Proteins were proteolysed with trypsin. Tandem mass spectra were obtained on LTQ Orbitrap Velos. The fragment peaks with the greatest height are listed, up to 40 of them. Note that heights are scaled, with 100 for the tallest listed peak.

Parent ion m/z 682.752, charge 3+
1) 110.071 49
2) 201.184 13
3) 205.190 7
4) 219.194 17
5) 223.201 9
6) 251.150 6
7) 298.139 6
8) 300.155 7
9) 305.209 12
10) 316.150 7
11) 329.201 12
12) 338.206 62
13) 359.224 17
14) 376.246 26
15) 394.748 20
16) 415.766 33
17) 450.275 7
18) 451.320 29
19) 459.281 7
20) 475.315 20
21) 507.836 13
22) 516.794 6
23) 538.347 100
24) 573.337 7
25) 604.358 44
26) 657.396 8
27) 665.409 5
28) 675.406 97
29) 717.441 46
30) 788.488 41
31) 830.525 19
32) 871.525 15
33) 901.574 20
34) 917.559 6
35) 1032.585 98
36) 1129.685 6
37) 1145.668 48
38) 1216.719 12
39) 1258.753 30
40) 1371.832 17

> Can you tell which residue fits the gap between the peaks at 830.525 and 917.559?
gap=87.034; residue=serine (S); residue mass=87.032

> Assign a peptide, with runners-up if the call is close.
(+304.21)-AVEILSDILLHSK(+304.21)
Estimated probability: 0.99

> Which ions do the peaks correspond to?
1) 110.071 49 H immonium
2) 201.184 13 ?
3) 205.190 7 ?
4) 219.194 17 ?
5) 223.201 9 ?
6) 251.150 6 internal LH
7) 298.139 6 internal LSD-H2O
8) 300.155 7 ?
9) 305.209 12 cleaved tag
10) 316.150 7 internal LSD
11) 329.201 12 y3-H2O 2+
12) 338.206 62 y3 2+
13) 359.224 17 ?
14) 376.246 26 b1
15) 394.748 20 y4 2+
16) 415.766 33 ?
17) 450.275 7 ?
18) 451.320 29 y1
19) 459.281 7 ?
20) 475.315 20 b2
21) 507.836 13 y6 2+
22) 516.794 6 ?
23) 538.347 100 y2
24) 573.337 7 ?
25) 604.358 44 b3
26) 657.396 8 y3-H2O
27) 665.409 5 y9 2+
28) 675.406 97 y3
29) 717.441 46 b4
30) 788.488 41 y4
31) 830.525 19 b5
32) 871.525 15 ?
33) 901.574 20 y5
34) 917.559 6 b6
35) 1032.585 98 b7
36) 1129.685 6 y7
37) 1145.668 48 b8
38) 1216.719 12 y8
39) 1258.753 30 b9
40) 1371.832 17 b10

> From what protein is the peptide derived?
Mitochondrial processing peptidase (PTTT1_LOCUS9758, A0A8J9S0U3), residues 127 to 139.